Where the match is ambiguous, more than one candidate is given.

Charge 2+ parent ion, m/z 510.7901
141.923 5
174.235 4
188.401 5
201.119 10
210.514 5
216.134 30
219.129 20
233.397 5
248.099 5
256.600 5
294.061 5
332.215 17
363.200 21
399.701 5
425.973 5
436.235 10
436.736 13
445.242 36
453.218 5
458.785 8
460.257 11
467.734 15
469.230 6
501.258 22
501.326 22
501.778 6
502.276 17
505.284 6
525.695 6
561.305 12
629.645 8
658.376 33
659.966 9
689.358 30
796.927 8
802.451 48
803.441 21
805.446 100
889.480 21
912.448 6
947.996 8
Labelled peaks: {"b2": 216.134, "y3": 332.215, "b3": 363.200, "b8-H2O²⁺": 436.235, "b8-NH3²⁺": 436.736, "b8²⁺": 445.242, "b4": 460.257, "precursor-H2O²⁺": 501.778, "precursor-NH3²⁺": 502.276, "b5": 561.305, "y6": 658.376, "b6": 689.358, "b7": 802.451, "y7": 805.446, "b8": 889.480}
Proposed peptide: SKFPTQISL
Match confidence: 0.99
Mods: none
Molecular formula: C47H77N11O14
Calculated monoisotopic mass: 1019.5651 Da
Share of listed intensity explained: 64%
Observed mass: 1019.566 Da
Order not fixed by the main ion series: S1-K2

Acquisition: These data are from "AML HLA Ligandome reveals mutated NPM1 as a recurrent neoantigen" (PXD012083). The biological source of the sample is Homo sapiens. The sample: material: peripheral blood mononuclear cells; clinical group: acute myeloid leukemia; extract: HLA-bound peptides (immunoprecipitation). Take into account that no protease digestion was applied to these peptides. Peptides were fragmented with CID.